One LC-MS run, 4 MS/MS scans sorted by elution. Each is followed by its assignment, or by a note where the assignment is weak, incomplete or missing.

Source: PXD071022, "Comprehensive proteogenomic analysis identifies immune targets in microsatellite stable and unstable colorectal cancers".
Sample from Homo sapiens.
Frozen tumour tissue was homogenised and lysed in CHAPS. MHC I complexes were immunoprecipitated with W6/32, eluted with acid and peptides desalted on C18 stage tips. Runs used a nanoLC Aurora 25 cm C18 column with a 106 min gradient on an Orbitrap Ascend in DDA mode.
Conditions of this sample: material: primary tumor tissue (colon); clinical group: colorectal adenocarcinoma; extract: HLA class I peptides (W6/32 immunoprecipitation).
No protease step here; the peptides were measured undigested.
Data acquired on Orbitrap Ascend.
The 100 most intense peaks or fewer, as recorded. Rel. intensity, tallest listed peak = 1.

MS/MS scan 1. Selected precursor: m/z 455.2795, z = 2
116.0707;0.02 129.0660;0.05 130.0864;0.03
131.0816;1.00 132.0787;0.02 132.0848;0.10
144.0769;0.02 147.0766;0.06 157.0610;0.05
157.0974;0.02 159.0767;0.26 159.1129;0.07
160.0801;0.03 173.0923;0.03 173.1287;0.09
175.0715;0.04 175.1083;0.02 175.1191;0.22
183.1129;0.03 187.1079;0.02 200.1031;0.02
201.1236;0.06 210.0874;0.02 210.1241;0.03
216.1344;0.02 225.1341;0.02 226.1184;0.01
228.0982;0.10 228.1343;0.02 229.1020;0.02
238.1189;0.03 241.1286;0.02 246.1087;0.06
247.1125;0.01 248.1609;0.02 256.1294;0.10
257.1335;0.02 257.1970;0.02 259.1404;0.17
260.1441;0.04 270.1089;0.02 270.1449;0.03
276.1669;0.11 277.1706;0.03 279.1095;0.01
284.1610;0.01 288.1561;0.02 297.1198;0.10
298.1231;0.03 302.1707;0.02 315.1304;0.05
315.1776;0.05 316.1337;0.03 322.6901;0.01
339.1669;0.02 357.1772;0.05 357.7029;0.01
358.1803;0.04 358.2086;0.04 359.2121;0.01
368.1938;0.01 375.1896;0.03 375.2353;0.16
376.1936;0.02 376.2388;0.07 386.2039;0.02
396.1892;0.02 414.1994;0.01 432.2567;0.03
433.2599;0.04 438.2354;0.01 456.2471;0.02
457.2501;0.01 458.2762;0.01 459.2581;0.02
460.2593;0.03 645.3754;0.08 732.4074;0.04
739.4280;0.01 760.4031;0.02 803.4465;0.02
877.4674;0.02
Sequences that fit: not identified
Precursor neutral mass: 908.544 Da

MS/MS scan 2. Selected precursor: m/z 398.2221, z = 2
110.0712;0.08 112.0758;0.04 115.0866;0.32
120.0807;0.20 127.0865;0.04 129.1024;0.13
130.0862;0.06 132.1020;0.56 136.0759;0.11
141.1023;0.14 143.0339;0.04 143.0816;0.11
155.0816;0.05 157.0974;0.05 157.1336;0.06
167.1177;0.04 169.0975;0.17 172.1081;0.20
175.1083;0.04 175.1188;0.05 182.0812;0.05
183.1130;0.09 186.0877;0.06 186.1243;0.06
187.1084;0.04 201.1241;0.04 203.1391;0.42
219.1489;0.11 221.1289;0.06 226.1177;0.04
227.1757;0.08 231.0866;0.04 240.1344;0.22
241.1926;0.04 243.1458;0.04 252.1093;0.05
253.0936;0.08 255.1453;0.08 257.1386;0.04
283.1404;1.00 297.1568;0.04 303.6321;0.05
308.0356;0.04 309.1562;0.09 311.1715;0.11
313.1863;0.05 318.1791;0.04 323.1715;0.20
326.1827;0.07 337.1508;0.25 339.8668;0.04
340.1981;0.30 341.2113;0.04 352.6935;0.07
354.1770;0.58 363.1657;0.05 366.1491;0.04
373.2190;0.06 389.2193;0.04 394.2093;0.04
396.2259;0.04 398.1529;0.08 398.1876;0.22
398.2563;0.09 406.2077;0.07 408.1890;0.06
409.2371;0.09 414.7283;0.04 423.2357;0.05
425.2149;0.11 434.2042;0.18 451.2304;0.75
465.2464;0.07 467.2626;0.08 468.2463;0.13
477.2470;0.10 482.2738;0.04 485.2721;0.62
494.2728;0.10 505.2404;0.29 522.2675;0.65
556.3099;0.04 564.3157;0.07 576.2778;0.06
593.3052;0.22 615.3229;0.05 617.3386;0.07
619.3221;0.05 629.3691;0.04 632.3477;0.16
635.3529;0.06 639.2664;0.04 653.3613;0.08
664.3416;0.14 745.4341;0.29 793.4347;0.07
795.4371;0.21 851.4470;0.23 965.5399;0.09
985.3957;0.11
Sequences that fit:
* AAPAPGQAL: strong, 90%
Precursor neutral mass: 794.430 Da
Annotated peaks: 115.0866 a2, 132.1020 y1, 143.0816 b2, 203.1391 y2, 226.1177 int APG, 240.1344 b3, 283.1404 int PGQ, 311.1715 b4, 313.1863 y3-H2O, 323.1715 int PAPG, 354.1770 int APGQ, 389.2193 precursor-H2O++, 451.2304 int PAPGQ, 465.2464 b6, 468.2463 y5-NH3, 485.2721 y5, 522.2675 int PAPGQA, 556.3099 y6, 576.2778 b7-NH3, 593.3052 b7, 653.3613 y7, 664.3416 b8, 795.4371 precursor

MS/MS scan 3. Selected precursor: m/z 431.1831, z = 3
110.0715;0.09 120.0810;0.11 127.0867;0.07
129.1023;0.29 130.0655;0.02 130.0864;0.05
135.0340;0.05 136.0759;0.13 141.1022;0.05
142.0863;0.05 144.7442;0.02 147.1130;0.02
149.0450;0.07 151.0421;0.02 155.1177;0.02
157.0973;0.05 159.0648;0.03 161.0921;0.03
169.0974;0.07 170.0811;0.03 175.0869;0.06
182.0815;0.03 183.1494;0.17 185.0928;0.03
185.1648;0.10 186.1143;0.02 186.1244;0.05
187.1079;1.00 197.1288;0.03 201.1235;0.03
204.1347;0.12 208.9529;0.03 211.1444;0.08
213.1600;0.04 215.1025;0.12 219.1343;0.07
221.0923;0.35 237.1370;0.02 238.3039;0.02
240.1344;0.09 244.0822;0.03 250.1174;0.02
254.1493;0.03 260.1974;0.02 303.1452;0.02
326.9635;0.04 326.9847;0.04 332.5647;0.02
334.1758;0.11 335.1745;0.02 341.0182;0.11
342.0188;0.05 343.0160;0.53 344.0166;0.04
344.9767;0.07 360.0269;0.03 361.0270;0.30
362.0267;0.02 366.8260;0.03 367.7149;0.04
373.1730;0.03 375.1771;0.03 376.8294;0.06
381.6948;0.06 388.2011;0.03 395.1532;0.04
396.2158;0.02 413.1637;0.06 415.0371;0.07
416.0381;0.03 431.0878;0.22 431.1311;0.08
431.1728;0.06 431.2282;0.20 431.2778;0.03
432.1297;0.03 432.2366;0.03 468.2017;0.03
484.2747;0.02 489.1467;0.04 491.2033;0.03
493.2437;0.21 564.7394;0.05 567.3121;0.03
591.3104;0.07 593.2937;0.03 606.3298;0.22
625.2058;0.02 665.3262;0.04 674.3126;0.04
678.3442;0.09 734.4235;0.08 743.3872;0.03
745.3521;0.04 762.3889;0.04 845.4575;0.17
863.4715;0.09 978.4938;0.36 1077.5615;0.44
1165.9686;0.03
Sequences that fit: unidentified
Precursor neutral mass: 1290.527 Da
Some peaks fit a peptide that may have been co-isolated: DVVDEKISAMGK/3 at m/z 431.22, with 147.1130 y1, 204.1347 y2, 215.1025 b2, 335.1745 y3, 493.2437 y5, 606.3298 y6, 734.4235 y7, 863.4715 y8, 978.4938 y9, 1077.5615 y10

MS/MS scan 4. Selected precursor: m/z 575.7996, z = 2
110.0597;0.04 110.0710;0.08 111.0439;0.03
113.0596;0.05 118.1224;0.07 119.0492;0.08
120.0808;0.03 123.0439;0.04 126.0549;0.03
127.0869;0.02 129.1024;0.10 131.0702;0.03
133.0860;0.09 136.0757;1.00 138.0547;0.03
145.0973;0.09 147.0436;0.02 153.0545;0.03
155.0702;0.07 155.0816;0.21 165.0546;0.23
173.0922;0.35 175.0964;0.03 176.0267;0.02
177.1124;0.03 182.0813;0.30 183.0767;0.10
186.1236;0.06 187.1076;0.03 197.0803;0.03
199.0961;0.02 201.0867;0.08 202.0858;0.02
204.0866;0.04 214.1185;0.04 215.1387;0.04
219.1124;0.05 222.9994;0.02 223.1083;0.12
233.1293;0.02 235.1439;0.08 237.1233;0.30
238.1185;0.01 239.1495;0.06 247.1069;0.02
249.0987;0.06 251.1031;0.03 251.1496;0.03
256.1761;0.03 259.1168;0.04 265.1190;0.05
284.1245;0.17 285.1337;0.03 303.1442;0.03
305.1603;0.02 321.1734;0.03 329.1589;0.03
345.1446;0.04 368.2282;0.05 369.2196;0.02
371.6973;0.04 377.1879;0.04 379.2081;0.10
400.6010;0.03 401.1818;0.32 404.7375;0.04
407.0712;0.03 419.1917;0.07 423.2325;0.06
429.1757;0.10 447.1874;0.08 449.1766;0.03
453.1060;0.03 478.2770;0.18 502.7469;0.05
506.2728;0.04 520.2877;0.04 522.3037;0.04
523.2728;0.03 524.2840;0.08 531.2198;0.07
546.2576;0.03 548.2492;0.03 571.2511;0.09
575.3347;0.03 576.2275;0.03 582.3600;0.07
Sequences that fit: none found
Precursor neutral mass: 1149.585 Da